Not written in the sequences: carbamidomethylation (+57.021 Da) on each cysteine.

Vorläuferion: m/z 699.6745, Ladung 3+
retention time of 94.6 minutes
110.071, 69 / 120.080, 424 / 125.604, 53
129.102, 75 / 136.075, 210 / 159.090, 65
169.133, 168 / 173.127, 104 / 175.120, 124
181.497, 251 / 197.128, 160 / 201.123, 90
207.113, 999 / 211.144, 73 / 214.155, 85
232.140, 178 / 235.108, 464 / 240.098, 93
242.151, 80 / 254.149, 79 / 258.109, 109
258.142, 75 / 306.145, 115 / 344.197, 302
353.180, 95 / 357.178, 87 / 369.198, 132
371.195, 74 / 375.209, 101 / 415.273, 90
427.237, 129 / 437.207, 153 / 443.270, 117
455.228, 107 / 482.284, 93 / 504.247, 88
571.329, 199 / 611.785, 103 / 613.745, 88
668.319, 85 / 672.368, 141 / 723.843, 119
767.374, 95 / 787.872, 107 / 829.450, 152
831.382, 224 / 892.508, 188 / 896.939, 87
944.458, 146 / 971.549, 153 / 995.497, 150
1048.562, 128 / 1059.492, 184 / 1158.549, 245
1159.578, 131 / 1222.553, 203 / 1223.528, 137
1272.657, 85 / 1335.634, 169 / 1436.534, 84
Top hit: SFASLQQLYDLSM[Oxidation]DIHGR
Reliability: near certain
Mods: oxidation on M13; Calculated monoisotopic mass: 2095.9997 Da; Precursor error: +0.9 ppm; Matched intensity: 54%; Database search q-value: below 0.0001; Source protein: RNA cytidine acetyltransferase (TGME49_218610, S8EUM7); Location: 152-169; Species: Toxoplasma gondii; Order not shown by the fragments: S1-F2, S4-Q7, S12-D14
Peak identities:
207.113: a_2
235.108: b_2
120.080: imm(F)
1158.549: y_10-CH4SO
831.382: y_7
136.075: imm(Y)
1222.553: y_10
1059.492: y_9
232.140: y_2
1335.634: y_11
995.497: y_9-CH4SO
944.458: y_8
369.198: y_3
175.120: y_1
723.843: y_12-NH3²⁺
306.145: b_3
787.872: y_13-NH3²⁺
173.127: internal SL-CO
611.785: y_10²⁺
482.284: y_4
201.123: internal SL
214.155: internal LQ-CO
668.319: y_11²⁺
242.151: internal LQ
110.071: imm(H)

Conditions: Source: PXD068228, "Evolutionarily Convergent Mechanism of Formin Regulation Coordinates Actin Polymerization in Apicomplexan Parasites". Source organism: Toxoplasma gondii ME49. Sample details: strain: ME49; extract: in-gel tryptic digest. Digested with trypsin. Measured on Orbitrap Eclipse.